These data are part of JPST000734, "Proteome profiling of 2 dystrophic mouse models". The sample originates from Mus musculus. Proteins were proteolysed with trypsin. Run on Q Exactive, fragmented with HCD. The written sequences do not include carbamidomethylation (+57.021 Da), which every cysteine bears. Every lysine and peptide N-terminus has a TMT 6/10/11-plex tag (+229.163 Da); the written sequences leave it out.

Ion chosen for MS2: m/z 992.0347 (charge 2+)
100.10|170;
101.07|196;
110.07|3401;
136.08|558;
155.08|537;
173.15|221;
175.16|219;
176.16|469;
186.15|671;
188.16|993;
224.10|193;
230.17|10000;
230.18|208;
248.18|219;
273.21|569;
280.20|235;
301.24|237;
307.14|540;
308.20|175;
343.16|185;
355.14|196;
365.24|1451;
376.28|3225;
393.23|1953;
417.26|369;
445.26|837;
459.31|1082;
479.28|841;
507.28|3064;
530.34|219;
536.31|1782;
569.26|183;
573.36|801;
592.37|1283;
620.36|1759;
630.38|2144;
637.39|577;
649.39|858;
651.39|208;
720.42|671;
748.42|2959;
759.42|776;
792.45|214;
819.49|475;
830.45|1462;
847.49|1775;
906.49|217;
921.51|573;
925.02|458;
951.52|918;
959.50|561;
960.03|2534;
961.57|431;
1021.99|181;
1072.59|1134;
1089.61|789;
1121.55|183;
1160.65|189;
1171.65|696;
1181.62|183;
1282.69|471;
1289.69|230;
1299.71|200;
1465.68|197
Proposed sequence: YNLQVLEAEGNM(ox)K - 99%
Molecular formula: C81[13C]8H145N19[15N]2O27S; Calculated monoisotopic mass: 1982.0549 Da; Mass error: -0.0 ppm; Matched intensity: 70%; Bonds covered: 9 of 12; Protein match: FAD synthase (Flad1, Q8R123); Organism: Mus musculus
Assigned peaks: tag ion at 230.17; y1 at 376.28; b2 at 507.28; b4 at 748.42; parent-64^2 at 960.03; y4-64 at 630.38; b1 at 393.23; b5 at 847.49; b3 at 620.36; b5-17 at 830.45; a1 at 365.24; a3 at 592.37; b7-17 at 1072.59; y2-64 at 459.31; a2 at 479.28; y3-64 at 573.36; b7 at 1089.61; y5-64 at 759.42; y9-64 at 1171.65; a4 at 720.42; y7-64 at 959.50; imm Y at 136.08; a5 at 819.49; b9 at 1289.69; y10-64 at 1299.71; imm Q at 101.07; b8 at 1160.65